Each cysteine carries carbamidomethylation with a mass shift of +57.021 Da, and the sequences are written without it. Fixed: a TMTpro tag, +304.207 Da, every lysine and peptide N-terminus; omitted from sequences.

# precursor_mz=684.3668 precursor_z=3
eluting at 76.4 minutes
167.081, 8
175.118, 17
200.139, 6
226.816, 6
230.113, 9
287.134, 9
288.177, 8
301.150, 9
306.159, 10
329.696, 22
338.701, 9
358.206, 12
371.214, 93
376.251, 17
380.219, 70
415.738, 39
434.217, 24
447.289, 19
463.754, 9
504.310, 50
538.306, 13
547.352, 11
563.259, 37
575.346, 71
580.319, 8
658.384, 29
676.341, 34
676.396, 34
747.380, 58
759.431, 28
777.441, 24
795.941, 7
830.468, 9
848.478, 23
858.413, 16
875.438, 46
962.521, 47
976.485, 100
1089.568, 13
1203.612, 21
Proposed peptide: AAGATTANITQAIEQMR 0.99
Formula: C79[13C]7H148N24[15N]2O29S
Monoisotopic mass: 2050.0802 Da
Precursor error: -0.8 ppm
Share of listed intensity explained: 71%
Cleavages seen: 16 of 16
Observed mass: 2050.079 Da
Order taken from the database: none
Fragment annotation: 976.485 is y8; 575.346 is b4; 747.380 is y6; 504.310 is b3; 962.521 is b8; 875.438 is y7; 563.259 is y4; 676.396 is b5; 676.341 is y5; 658.384 is b5-18; 759.431 is b6-18; 777.441 is b6; 434.217 is y3; 848.478 is b7; 1203.612 is y10; 447.289 is b2; 376.251 is b1; 175.118 is y1; 858.413 is y7-17; 1089.568 is y9; 547.352 is a4; 306.159 is y2; 301.150 is int TQA; 287.134 is int TAN; 830.468 is b7-18; 230.113 is int TQ

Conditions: Proteolysis: trypsin. For these measurements the instrument was Orbitrap Fusion Lumos.